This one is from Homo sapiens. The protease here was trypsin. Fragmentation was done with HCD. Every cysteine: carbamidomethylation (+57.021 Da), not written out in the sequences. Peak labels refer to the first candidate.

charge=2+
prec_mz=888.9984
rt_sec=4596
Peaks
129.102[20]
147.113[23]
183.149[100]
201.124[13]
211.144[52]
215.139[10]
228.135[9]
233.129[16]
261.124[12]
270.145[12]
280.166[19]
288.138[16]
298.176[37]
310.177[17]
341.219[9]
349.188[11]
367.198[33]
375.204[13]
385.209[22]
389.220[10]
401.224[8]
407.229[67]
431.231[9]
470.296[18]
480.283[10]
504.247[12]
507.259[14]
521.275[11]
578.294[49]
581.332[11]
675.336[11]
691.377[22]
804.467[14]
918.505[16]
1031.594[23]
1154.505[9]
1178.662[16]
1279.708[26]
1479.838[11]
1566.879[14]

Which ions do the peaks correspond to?
ion	m/z
y1-H2O	129.102
y1	147.113
a2	183.149
int. LS	201.124
b2	211.144
int. LT	215.139
int. LN	228.135
int. PY-CO	233.129
int. PY	261.124
b3-H2O	280.166
b3	298.176
y2	310.177
int. LNL	341.219
b4-H2O	367.198
int. FLN	375.204
b4	385.209
y3-H2O	389.220
y3	407.229
b5-H2O	480.283
y4-NH3	504.247
y4	521.275
y5	578.294
b6-H2O	581.332
y6	691.377
y7	804.467
y8	918.505
y9	1031.594
y10	1178.662
y11	1279.708
y13	1479.838

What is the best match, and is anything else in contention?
{"PLSSLTFLNLLGNPYK": 0.99}

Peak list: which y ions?
y1, y2, y3, y4, y5, y6, y7, y8, y9, y10, y11 and y13.

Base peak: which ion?
It is a2 at m/z 183.149: the first 2 residues (PL), charge 1+, minus CO.